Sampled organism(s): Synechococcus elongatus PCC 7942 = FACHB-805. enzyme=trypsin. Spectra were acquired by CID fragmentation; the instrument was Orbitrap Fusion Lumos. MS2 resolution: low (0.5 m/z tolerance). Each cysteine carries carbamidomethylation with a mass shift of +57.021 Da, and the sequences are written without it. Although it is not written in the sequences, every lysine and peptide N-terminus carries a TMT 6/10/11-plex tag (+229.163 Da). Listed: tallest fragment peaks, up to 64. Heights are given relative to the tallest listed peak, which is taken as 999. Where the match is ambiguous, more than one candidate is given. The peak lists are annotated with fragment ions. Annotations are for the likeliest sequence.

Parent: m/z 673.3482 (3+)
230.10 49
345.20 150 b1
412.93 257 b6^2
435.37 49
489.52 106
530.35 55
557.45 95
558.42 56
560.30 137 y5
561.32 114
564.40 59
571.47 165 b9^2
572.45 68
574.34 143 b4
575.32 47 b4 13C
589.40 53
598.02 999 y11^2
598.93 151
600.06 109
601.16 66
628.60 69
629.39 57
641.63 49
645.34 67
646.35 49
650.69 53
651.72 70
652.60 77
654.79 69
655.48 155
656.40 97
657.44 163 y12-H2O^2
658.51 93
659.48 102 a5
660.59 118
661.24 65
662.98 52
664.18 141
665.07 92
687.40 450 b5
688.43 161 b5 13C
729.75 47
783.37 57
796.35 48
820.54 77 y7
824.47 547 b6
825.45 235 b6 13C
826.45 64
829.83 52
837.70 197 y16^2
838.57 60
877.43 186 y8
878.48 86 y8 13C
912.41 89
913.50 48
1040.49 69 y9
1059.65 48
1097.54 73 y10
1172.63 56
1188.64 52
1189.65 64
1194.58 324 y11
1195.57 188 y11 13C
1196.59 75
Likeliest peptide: N[Deamidated]ASAIHPGYGFLAENAR (confidence 0.98)
Mods: deamidation on N1; Elemental formula: C87[13C]4H137N24[15N]O27; Calculated mass: 2017.0220 Da; Matched intensity: 60%; Cleavages seen: 9 of 16; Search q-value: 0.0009; Source protein: Biotin carboxylase (accC, Q54755); Measured neutral mass: 2017.023 Da